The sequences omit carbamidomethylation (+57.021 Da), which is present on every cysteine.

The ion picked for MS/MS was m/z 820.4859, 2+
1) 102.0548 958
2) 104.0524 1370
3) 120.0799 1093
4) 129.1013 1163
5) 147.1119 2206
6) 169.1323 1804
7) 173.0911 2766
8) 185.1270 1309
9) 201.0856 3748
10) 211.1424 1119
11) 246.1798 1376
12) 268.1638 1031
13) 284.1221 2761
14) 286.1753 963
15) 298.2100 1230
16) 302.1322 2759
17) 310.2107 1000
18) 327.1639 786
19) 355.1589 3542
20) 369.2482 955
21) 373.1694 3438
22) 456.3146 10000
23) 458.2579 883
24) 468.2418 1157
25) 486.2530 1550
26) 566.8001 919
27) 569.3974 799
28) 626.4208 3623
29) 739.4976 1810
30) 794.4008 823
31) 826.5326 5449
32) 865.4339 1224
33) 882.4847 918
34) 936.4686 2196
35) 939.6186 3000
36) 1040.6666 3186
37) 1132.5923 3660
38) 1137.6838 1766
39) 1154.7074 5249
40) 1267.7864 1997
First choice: AETALNTLSLGLPLVK
Match probability: 0.99
PTMs: none
Elemental formula: C74H130N18O23
Monoisotopic mass: 1638.9556 Da
Cleavages seen: 13 of 15
Precursor neutral mass: 1638.957 Da
Residues the ladder does not order: A1-E2, P13-L14
Annotated peaks: 147.1119 -> y1 | 246.1798 -> y2 | 456.3146 -> y4 | 569.3974 -> y5 | 626.4208 -> y6 | 739.4976 -> y7 | 826.5326 -> y8 | 939.6186 -> y9 | 1040.6666 -> y10 | 1154.7074 -> y11 | 1267.7864 -> y12 | 201.0856 -> b2 | 302.1322 -> b3 | 373.1694 -> b4 | 486.2530 -> b5 | 129.1013 -> y1-H2O | 1137.6838 -> y11-NH3 | 284.1221 -> b3-H2O | 355.1589 -> b4-H2O | 468.2418 -> b5-H2O | 173.0911 -> a2 | 458.2579 -> a5 | 185.1270 -> internal AL | 211.1424 -> internal LP | 268.1638 -> internal GLP | 286.1753 -> internal TAL | 310.2107 -> internal PLV | 102.0548 -> imm(E)

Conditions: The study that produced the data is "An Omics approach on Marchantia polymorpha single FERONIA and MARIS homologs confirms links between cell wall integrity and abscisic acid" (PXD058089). The biological source of the sample is Marchantia polymorpha. The proteins underwent trypsin digestion. The instrument in this experiment was Q Exactive Plus; ions were fragmented by HCD.